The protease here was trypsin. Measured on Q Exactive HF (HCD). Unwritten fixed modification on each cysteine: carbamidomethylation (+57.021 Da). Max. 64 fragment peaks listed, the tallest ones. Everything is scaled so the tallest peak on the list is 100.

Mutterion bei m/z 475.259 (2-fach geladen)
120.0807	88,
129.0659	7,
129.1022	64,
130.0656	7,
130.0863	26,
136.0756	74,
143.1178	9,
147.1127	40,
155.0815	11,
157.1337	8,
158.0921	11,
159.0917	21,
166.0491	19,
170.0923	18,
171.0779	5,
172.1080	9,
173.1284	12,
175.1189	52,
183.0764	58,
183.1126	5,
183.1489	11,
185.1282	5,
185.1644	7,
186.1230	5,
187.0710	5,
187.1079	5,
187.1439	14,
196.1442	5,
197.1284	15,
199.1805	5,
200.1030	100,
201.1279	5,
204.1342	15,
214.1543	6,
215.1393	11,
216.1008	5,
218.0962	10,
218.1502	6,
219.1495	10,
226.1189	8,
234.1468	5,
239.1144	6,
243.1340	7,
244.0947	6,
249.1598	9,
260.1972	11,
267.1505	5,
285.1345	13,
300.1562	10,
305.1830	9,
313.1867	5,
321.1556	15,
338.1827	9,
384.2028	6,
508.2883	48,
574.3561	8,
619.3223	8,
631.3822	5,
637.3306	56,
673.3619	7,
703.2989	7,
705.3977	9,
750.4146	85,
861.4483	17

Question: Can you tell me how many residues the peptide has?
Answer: 8 residues long.

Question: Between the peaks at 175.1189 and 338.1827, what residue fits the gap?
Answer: The two peaks differ by 163.0638; this matches tyrosine (Y), residue mass 163.0633.

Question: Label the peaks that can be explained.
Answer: 136.08: immonium Y; 158.09: y1-NH3; 172.11: a2; 175.12: y1; 183.08: b2-NH3; 187.07: EG internal; 200.10: b2; 215.14: IE-CO internal; 243.13: IE internal; 300.16: IEG internal; 313.19: b3; 321.16: y2-NH3; 338.18: y2; 508.29: y4; 619.32: y5-H2O; 637.33: y5; 750.41: y6; 861.45: y7-NH3

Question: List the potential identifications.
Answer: AQIEGLYR, probability 0.99